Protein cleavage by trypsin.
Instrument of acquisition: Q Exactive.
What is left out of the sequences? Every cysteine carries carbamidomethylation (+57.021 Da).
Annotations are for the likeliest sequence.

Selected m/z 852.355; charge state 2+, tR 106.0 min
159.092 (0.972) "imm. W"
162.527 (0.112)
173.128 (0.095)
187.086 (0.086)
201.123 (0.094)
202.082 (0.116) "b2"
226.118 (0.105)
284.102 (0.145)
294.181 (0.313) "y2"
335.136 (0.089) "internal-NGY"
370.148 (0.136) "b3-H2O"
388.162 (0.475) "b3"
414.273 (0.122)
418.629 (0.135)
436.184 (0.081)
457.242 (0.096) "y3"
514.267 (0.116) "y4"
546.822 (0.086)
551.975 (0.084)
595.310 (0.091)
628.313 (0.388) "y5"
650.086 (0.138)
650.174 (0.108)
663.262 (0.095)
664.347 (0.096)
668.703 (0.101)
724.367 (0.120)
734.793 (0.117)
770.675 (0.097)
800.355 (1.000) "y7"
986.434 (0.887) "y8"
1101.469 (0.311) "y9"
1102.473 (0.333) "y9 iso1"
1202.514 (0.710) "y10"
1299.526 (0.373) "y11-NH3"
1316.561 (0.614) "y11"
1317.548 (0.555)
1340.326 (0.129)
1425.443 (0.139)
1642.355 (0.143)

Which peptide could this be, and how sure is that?
NSWNTDWGDNGYFK (prob. 0.99)

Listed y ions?
y2, y3, y4, y5, y7, y8, y9, y10 and y11.

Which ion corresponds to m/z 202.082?
The m/z 202.082 peak is b2, meaning the first 2 residues (NS), charge 1+.